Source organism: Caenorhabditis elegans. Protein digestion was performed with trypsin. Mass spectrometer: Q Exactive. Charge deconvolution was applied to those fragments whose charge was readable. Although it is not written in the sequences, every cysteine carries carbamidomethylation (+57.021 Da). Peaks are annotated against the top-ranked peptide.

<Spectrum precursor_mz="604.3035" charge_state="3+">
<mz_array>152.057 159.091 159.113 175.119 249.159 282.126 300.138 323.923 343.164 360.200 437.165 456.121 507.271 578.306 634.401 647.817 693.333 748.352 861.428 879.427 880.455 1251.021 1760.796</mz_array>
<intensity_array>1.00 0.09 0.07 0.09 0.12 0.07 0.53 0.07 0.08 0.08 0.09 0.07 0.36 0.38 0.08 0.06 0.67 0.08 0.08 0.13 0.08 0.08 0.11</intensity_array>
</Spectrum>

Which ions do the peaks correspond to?
175.119: y1, 249.159: a2, 343.164: int(ENV), 360.200: y3, 507.271: y4, 578.306: y5, 693.333: y6, 748.352: b6, 879.427: y8

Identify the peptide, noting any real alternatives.
1) LYENVEIASVDAFQGR, very strong

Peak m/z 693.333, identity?
m/z 693.333: y6, the last 6 residues (DAFQGR), charge 1+.

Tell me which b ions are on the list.
b6.

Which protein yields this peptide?
Regulator of nonsense transcripts 1 (smg-2, O76512), residues 791 to 806.

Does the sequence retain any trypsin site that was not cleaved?
It has none.